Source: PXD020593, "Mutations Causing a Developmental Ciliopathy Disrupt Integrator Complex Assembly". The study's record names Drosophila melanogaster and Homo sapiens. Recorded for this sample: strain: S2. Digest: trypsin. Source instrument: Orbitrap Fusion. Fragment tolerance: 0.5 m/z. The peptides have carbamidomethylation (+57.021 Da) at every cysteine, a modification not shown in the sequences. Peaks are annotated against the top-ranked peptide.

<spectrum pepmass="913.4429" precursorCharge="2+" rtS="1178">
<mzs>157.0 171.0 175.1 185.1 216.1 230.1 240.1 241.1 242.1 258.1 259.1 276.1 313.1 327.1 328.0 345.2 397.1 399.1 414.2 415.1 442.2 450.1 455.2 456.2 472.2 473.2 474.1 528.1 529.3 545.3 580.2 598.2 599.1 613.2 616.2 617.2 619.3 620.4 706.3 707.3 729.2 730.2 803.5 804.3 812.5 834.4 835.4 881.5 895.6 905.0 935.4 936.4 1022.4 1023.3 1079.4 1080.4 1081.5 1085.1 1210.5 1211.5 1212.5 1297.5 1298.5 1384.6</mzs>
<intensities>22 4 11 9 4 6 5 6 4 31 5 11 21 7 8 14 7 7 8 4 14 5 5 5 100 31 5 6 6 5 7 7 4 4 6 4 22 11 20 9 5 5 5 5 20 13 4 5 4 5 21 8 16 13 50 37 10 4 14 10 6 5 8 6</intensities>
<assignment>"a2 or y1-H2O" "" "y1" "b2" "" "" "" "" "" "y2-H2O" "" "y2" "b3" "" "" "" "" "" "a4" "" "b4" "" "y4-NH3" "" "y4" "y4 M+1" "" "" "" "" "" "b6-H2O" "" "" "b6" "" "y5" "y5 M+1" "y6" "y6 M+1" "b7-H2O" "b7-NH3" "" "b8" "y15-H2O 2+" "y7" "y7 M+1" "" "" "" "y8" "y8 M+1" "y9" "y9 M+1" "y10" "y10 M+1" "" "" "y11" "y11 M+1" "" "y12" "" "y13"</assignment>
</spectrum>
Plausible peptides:
  AIQESSMGSTQSFPVTR	confident
Molecular formula: C76H124N22O28S; Calculated mass: 1824.8676 Da; Precursor error: +2.0 ppm; Cleavages seen: 14 of 16; Species: Drosophila melanogaster; Measured neutral mass: 1824.871 Da